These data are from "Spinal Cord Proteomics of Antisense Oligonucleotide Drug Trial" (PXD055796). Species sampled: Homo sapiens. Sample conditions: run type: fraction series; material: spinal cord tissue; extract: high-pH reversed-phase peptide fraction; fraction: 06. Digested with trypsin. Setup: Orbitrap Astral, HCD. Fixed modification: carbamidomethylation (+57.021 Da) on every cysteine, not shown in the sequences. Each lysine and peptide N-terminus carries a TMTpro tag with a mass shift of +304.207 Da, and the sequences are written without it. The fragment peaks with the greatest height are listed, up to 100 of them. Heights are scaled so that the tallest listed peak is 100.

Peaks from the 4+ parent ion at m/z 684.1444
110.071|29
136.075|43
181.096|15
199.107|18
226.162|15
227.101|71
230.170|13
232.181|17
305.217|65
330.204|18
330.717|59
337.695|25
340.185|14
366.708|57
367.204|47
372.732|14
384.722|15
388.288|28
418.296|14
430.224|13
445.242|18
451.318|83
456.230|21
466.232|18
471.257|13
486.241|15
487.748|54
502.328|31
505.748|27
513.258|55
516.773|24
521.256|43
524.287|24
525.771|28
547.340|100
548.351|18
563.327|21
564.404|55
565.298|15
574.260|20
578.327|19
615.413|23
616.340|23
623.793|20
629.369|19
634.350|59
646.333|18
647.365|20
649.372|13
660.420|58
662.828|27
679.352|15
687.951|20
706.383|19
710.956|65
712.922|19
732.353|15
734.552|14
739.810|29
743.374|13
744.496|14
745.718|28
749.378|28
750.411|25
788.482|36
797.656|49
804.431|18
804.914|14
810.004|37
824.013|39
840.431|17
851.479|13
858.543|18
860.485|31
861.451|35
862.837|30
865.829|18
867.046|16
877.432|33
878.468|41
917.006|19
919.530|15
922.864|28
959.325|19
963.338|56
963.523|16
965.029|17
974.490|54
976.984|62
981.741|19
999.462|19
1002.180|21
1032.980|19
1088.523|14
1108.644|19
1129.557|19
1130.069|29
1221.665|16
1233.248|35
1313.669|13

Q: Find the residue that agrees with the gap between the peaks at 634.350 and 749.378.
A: The gap is 115.028, which matches aspartate (D), residue mass 115.027.

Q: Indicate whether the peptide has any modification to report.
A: None to report.

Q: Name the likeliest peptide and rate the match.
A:
  ELLQLSKPELPQDGTSTLR (prob. 98%)

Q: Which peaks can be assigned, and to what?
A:
internal-PEL: 340.185
y9^2: 487.748
b2: 547.340
internal-PELPQ: 565.298
y6-H2O: 616.340
y6: 634.350
y15^3: 649.372
b3: 660.420
b7^2: 710.956
y7-NH3: 732.353
y7: 749.378
b4: 788.482
y8: 877.432
y14^2: 917.006
y15-NH3^2: 965.029
y9: 974.490
y12: 1313.669

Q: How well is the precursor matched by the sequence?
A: We calculate m/z 684.1465, so the error is -3.1 ppm.

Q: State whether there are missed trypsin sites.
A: Zero.